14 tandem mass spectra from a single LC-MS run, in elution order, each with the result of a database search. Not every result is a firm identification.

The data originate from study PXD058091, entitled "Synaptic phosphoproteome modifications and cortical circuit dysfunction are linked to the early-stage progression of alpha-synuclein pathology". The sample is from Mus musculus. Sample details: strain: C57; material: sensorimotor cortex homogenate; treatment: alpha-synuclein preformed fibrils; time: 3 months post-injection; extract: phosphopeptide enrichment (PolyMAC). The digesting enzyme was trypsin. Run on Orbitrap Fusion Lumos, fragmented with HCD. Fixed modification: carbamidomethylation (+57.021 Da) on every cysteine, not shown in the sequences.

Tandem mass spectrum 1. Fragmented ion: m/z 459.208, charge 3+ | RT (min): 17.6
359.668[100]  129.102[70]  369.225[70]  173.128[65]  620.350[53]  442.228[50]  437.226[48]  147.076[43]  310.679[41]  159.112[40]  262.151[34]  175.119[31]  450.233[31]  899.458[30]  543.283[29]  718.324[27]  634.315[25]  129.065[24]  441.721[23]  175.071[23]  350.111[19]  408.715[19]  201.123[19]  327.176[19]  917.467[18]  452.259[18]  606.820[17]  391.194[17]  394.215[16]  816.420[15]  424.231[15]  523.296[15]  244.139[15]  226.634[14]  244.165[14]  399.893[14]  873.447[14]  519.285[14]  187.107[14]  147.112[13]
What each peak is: 175.12 y1, 262.15 y2, 391.19 y3, 519.29 y4, 634.32 y5, 175.07 b2, 244.14 y2-H2O, 816.42 y7-H3PO4, 408.72 y7-H3PO4 2+, 917.47 y8-H3PO4, 147.08 a2
Putative IDs:
- SSSVTS[+79.9663]IDKESR | 95%
PTMs: phosphorylation on S6; Formula: C51H91N16O26P; Backbone bonds with an ion: 6 of 11

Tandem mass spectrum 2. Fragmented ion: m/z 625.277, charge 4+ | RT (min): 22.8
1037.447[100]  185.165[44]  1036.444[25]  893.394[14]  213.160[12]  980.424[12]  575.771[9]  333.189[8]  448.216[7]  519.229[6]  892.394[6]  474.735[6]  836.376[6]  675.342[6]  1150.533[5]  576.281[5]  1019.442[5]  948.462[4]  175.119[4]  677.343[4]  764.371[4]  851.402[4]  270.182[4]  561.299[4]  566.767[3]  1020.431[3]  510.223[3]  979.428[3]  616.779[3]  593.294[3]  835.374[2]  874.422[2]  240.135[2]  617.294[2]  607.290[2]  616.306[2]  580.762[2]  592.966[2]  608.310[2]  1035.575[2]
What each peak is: 677.34 y7, 764.37 y8, 851.40 y9, 948.46 y10, 474.74 y10 2+
Putative IDs:
- GKSS[+79.9663]PKENPDDSEVPSSSGIDSAK | 35%
- GKSSPKENPDDS[+79.9663]EVPSSSGIDSAK | 15%
- GKS[+79.9663]SPKENPDDSEVPSSSGIDSAK | 10%
- something unlisted | 40%
Localization is not certain.

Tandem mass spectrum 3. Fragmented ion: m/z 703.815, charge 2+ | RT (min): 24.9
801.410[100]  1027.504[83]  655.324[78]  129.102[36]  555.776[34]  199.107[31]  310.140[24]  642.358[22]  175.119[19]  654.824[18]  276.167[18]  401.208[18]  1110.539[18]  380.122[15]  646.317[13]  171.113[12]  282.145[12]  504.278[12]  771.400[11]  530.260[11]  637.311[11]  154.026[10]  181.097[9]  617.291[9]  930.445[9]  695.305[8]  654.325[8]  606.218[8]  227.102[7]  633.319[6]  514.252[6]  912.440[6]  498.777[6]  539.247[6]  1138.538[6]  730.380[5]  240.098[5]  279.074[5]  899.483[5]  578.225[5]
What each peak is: 175.12 y1, 276.17 y2, 504.28 y4, 633.32 y5, 801.41 y7, 401.21 y7 2+, 930.45 y8, 1027.50 y9, 514.25 y9 2+, 199.11 b2, 380.12 b3, 606.22 b5, 912.44 y8-H2O, 1110.54 y10-H3PO4, 555.78 y10-H3PO4 2+, 181.10 b2-H2O, 282.15 b3-H3PO4, 171.11 a2, 578.23 a5, 654.82 prec-H3PO4 2+, 695.31 prec-NH3 2+, 227.10 internal-PE, 279.07 internal-PT[+79.9663]
Putative IDs:
- TPT[+79.9663]PEPAEVETR | 98%
PTMs: phosphorylation on T3; Formula: C56H92N15O25P; Backbone bonds with an ion: 8 of 11

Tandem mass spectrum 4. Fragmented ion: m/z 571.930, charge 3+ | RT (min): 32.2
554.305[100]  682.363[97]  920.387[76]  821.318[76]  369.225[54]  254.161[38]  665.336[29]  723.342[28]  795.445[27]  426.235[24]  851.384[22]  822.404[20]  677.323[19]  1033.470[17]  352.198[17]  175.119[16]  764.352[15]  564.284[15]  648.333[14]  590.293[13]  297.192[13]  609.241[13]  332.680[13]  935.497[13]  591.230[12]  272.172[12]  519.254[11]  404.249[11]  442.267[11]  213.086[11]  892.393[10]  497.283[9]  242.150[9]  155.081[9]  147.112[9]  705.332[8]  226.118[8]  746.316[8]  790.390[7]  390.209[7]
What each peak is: 175.12 y1, 390.21 y3, 519.25 y4, 590.29 y5, 677.32 y6, 764.35 y7, 851.38 y8, 746.32 b7-H2O
Putative IDs:
- SST[+79.9663]PLPTVSSSAENTR | 35%
- SS[+79.9663]TPLPTVSSSAENTR | 20%
- S[+79.9663]STPLPTVSSSAENTR | 15%
- SSTPLPT[+79.9663]VSSSAENTR | 15%
Localization is not certain.

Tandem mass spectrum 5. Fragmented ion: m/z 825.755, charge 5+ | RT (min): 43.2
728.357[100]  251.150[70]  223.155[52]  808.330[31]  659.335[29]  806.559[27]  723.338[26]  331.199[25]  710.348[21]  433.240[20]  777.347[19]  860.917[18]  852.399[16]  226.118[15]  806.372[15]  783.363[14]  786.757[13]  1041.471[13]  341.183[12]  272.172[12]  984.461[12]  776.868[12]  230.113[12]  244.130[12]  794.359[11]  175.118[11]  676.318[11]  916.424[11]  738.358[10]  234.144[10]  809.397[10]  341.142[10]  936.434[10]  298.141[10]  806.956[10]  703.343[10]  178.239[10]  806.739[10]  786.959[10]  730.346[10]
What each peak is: 234.14 y2, 331.20 y3, 251.15 b2, 723.34 b6, 703.34 b12 2+, 860.92 b15 2+, 1041.47 b18 2+, 806.37 b7-H2O, 738.36 b13-NH3 2+, 852.40 b15-NH3 2+, 223.16 a2, 298.14 internal-PAE
Putative IDs:
- HLTQQDTRPAEQSLDMDDKDYS[+79.9663]EADGLSERTT[+79.9663]PSK | 10%
- HLTQQDTRPAEQSLDMDDKDYSEADGLS[+79.9663]ERTT[+79.9663]PSK | 10%
- HLTQQDTRPAEQSLDMDDKDY[+79.9663]SEADGLSERTT[+79.9663]PSK | 5%
- HLTQQDTRPAEQSLDMDDKDYS[+79.9663]EADGLS[+79.9663]ERTTPSK | 5%
- something unlisted | 70%
Localization is not certain.

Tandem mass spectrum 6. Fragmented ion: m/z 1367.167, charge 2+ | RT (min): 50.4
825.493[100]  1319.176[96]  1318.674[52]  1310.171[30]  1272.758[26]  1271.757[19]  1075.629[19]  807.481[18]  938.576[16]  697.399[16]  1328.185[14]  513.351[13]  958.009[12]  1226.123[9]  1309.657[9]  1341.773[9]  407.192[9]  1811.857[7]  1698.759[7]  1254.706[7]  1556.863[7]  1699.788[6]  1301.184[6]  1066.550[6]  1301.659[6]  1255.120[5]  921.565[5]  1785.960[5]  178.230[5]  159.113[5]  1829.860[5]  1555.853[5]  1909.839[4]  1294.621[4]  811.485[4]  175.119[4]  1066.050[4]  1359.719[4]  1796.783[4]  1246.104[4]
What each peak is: 513.35 y4, 825.49 y7, 938.58 y8, 1075.63 y9, 1271.76 y11, 407.19 b4, 807.48 y7-H2O, 159.11 a2, 1272.76 y11 13C
Putative IDs:
- SVYGVTDETQSQS[+79.9663]PVHIPSQPIRK | 40%
- SVYGVT[+79.9663]DETQSQSPVHIPSQPIRK | 25%
- SVYGVTDETQS[+79.9663]QSPVHIPSQPIRK | 10%
- S[+79.9663]VYGVTDETQSQSPVHIPSQPIRK | 5%
- something unlisted | 20%
Localization is not certain.

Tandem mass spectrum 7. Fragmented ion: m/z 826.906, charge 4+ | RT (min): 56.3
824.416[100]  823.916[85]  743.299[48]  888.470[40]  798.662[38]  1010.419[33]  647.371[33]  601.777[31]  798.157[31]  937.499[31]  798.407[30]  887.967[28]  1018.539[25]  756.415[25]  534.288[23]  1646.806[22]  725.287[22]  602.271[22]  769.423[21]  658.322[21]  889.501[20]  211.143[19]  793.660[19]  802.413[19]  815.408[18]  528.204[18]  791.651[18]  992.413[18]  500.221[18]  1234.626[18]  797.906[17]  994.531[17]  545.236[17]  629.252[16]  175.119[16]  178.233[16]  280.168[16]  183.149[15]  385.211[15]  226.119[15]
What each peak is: 534.29 y5, 647.37 y6, 889.50 y8, 1018.54 y9, 1234.63 y11, 1646.81 y15, 823.92 y15 2+, 887.97 y16 2+, 937.50 y17 2+, 528.20 b5, 629.25 b6, 743.30 b7, 815.41 y15-NH3 2+, 725.29 b7-H2O, 1010.42 b10-H3PO4, 802.41 prec-H3PO4 4+, 183.15 internal-PL-CO, 211.14 internal-PL, 824.42 y15 2+ 13C, 888.47 y16 2+ 13C
Putative IDs:
- TSSDHTNPTS[+79.9663]PLLVKPSDLSEENKINSSVK | 80%
- TSSDHTNPT[+79.9663]SPLLVKPSDLSEENKINSSVK | 10%
Localization is not certain.

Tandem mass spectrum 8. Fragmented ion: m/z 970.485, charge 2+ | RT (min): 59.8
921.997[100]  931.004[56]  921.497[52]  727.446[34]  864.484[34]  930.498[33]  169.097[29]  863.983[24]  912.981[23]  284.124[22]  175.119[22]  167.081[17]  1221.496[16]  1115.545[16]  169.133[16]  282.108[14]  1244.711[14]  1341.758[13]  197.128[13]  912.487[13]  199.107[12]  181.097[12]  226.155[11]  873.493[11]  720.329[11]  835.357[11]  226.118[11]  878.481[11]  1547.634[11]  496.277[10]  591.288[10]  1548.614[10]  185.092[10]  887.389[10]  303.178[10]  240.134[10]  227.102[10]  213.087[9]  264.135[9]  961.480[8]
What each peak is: 175.12 y1, 303.18 y2, 727.45 y6, 912.98 y16 2+, 720.33 b7, 863.98 y16-H3PO4 2+, 1115.55 b11-H3PO4, 921.50 prec-H3PO4 2+, 961.48 prec-H2O 2+, 864.48 y16-H3PO4 2+ 13C, 922.00 prec-H3PO4 2+ 13C
Putative IDs:
- DYSPAVSGLRS[+79.9663]PITIQR | 85%
- something unlisted | 15%
PTMs: phosphorylation on S11; Formula: C81H135N24O29P; Backbone bonds with an ion: 5 of 16

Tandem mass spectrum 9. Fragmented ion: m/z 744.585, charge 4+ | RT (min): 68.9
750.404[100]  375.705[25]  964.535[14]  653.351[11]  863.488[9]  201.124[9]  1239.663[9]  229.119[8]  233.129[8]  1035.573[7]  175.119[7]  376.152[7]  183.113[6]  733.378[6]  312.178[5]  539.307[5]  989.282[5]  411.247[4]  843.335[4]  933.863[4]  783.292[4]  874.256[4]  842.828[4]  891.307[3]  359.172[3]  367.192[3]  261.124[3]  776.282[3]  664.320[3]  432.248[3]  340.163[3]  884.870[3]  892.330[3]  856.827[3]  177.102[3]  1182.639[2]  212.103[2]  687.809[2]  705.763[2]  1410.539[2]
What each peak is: 175.12 y1, 312.18 y2, 411.25 y3, 539.31 y4, 653.35 y5, 750.40 y6, 375.71 y6 2+, 863.49 y7, 432.25 y7 2+, 964.54 y8, 1035.57 y9, 1182.64 y10, 1239.66 y11, 229.12 b2, 733.38 y6-NH3, 367.19 y6-NH3 2+, 201.12 a2, 212.10 internal-PN, 233.13 internal-PY-CO, 261.12 internal-PY, 340.16 internal-PNQ, 376.15 internal-DPY
Putative IDs:
- LDPYDS[+79.9663]SEDDKEYVGFATLPNQVHR | 40%
- LDPYDSS[+79.9663]EDDKEYVGFATLPNQVHR | 40%
- LDPY[+79.9663]DSSEDDKEYVGFATLPNQVHR | 10%
- LDPYDSSEDDKEY[+79.9663]VGFATLPNQVHR | 10%
Localization is not certain.

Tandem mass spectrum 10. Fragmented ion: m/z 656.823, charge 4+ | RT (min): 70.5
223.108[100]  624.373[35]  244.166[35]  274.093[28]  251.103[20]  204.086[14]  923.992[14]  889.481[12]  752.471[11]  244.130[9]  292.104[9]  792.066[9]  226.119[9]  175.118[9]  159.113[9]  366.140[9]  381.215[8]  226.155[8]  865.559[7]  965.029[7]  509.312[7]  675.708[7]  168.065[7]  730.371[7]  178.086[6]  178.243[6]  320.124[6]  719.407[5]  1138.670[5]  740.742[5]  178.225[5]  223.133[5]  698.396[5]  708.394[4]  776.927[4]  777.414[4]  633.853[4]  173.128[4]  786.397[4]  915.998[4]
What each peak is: 244.17 y2, 624.37 y6, 752.47 y7, 865.56 y8, 1138.67 y10, 719.41 y13 2+, 776.93 y14 2+, 889.48 y16 2+, 792.07 y21 3+, 251.10 b2, 226.16 y2-H2O, 509.31 y5-H2O, 923.99 y17-H3PO4 2+, 320.12 b3-H2O, 223.11 a2, 226.12 internal-PQ, 244.13 internal-DK, 381.22 internal-PPSV
Putative IDs:
- SYSVDKS[+79.9663]PQDEGLCLLKPPSVPK | 85%
- something unlisted | 15%
PTMs: phosphorylation on S7; Formula: C112H183N28O40PS; Backbone bonds with an ion: 9 of 22

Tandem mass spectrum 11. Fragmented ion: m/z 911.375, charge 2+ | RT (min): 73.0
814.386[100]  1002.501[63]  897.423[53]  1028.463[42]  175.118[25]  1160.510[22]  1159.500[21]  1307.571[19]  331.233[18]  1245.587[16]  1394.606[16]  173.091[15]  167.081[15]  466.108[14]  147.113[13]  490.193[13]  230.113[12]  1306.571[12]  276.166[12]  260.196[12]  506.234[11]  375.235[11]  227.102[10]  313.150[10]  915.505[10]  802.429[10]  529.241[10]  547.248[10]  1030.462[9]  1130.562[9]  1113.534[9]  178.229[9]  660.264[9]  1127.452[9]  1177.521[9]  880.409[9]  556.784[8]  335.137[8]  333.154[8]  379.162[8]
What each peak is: 175.12 y1, 276.17 y2, 375.24 y3, 814.39 y6, 173.09 b2, 230.11 b3, 897.42 y7-H3PO4, 1028.46 y8-H3PO4, 1159.50 y9-H3PO4, 1306.57 y10-H3PO4, 313.15 b4-H2O, 547.25 b6-H2O, 1160.51 y9-H3PO4 13C, 1307.57 y10-H3PO4 13C
Putative IDs:
- TAGTSFMMT[+79.9663]PY[+79.9663]VVTR | 99%
PTMs: phosphorylation on T9 and phosphorylation on Y11; Formula: C73H118N18O28P2S2; Backbone bonds with an ion: 6 of 14

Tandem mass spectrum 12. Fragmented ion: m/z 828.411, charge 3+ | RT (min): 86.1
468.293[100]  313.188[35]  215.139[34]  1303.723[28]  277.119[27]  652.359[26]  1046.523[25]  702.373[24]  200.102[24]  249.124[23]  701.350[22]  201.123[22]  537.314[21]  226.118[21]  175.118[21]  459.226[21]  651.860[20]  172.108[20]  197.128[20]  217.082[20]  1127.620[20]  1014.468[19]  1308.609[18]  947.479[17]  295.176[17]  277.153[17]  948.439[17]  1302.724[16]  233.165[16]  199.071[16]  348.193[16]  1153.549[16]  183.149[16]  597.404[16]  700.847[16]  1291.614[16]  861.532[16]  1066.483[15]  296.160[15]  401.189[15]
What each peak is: 175.12 y1, 468.29 y4, 1046.52 y9, 700.85 y12 2+, 200.10 b2, 313.19 b3, 1308.61 b11, 537.31 y5-H3PO4, 861.53 y8-H3PO4, 1302.72 y12-H3PO4, 651.86 y12-H3PO4 2+, 295.18 b3-H2O, 296.16 b3-NH3, 459.23 b4-NH3, 702.37 b6-H2O, 1066.48 b9-NH3, 1291.61 b11-NH3, 172.11 a2, 197.13 internal-PV, 199.07 internal-DT-H2O, 217.08 internal-DT, 226.12 internal-PQ, 277.15 internal-LY, 348.19 internal-ALY, 652.36 y12-H3PO4 2+ 13C, 701.35 y12 2+ 13C
Putative IDs:
- QALYLMFDTPQESPVKS[+79.9663]PPVR | 90%
PTMs: phosphorylation on S17; Formula: C109H172N27O35PS; Backbone bonds with an ion: 7 of 20

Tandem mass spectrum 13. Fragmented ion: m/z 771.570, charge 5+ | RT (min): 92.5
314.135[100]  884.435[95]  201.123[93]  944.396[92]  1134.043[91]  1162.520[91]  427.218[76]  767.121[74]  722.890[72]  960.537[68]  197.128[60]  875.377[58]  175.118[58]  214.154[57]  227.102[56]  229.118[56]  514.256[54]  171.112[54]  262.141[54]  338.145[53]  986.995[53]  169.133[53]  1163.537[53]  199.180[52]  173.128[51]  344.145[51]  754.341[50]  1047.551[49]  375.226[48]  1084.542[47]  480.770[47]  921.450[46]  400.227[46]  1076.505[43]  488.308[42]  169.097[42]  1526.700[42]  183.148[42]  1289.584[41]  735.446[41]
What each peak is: 262.14 y2, 375.23 y3, 488.31 y4, 960.54 y8, 480.77 y8 2+, 338.15 b3, 875.38 b7, 1162.52 b10, 1076.51 y19-NH3 2+, 1084.54 y20-H3PO4 2+, 944.40 b8-H2O, 314.14 internal-PSE, 427.22 internal-PSEL
Putative IDs:
- AEHICTYSLSPSELPVASVEKDS[+79.9663]PESPFEVIIDK | 20%
- AEHICTYSLSPSELPVASVEKDSPES[+79.9663]PFEVIIDK | 15%
- AEHICTYSLSPSELPVAS[+79.9663]VEKDSPESPFEVIIDK | 10%
- AEHICTYSLSPS[+79.9663]ELPVASVEKDSPESPFEVIIDK | 10%
- something unlisted | 45%
Localization is not certain.

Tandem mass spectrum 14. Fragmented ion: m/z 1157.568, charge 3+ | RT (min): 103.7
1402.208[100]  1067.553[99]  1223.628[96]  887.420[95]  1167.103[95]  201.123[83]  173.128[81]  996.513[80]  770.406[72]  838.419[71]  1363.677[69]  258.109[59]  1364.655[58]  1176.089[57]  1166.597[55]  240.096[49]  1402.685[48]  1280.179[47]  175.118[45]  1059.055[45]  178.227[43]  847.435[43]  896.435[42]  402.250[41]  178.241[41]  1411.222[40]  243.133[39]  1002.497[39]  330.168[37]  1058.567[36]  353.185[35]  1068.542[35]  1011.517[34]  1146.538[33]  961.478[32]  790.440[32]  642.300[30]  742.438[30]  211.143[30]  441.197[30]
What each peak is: 175.12 y1, 402.25 y4, 770.41 y8, 996.51 y10, 1067.55 y11, 1363.68 y14, 887.42 y17 2+, 201.12 b2, 330.17 b3, 838.42 y17-H3PO4 2+, 1058.57 y21-H3PO4 2+, 1166.60 y23-H3PO4 2+, 441.20 b4-NH3, 173.13 a2, 240.10 internal-EQ-H2O, 243.13 internal-LE, 258.11 internal-EQ, 1167.10 y23-H3PO4 2+ 13C
Putative IDs:
- SLEQLDELITDLVIDSRS[+79.9663]PAQAPEPAAEGLGR | 70%
- SLEQLDELITDLVIDS[+79.9663]RSPAQAPEPAAEGLGR | 15%
Localization is not certain.